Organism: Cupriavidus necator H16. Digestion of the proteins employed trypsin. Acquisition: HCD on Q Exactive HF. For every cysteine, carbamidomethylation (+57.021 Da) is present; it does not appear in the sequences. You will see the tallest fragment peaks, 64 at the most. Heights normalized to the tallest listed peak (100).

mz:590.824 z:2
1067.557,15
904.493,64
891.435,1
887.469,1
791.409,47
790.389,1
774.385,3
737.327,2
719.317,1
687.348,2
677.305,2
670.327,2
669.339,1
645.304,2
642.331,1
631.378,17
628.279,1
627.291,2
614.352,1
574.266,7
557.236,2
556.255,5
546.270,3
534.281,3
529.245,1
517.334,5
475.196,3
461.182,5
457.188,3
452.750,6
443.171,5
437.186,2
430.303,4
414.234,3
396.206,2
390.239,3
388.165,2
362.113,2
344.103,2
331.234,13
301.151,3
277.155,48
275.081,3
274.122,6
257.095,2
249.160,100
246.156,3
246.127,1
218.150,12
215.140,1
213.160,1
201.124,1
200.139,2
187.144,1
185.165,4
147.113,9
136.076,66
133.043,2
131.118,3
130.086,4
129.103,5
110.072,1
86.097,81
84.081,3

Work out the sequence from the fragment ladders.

The precursor has m/z 590.824 and charge 2+, which gives a neutral mass of 1179.633 Da.

For the y series, read from the C-terminus and start from water plus a proton (19.018):
y1 147.113: +128.095 = K
y2 218.150: +71.037 = A
y3 331.234: +113.084 = L/I
y4 430.303: +99.069 = V
y5 517.334: +87.031 = S
y6 631.378: +114.044 = N
y7 791.409: +160.031 = C(+57.02)
y8 904.493: +113.084 = L/I
y9 1067.557: +163.064 = Y
Interval from the last y ion to the full peptide (MH+): 113.08 = L/I

Starting from a proton (1.007), the b series reads from the N-terminus:
b2 277.155: +276.148 = possibly L/I + Y (order not shown)
b3 390.239: +113.084 = L/I

The match is IYLCNSVIAK (calculated mass 1179.632 Da). The masses do not tell L from I, so that choice is not read from the ladders.

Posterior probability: 99%
Interpreted peaks: imm. K-17 = 84.081, imm. L/I = 86.097, y1-18 = 129.103, y1-17 = 130.086, imm. C(cam) = 133.043, imm. Y = 136.076, y1 = 147.113, int. VI-28 = 185.165, y2-18 = 200.139, y2-17 = 201.124, int. VI = 213.160, y2 = 218.150, int. LC-28 = 246.127, a2 = 249.160, int. LC = 274.122, int. CN = 275.081, b2 = 277.155, int. NSV = 301.151, y3 = 331.234, int. CNS-18 = 344.103, int. CNS = 362.113, int. LCN = 388.165, b3 = 390.239, y7^2 = 396.206, int. NSVI = 414.234, y4 = 430.303, int. YLC = 437.186, y8^2 = 452.750, int. CNSV = 461.182, int. LCNS = 475.196, y5 = 517.334, y9^2 = 534.281, y6-17 = 614.352, y6 = 631.378, y7-17 = 774.385, y7 = 791.409, y8-17 = 887.469, y8 = 904.493, y9 = 1067.557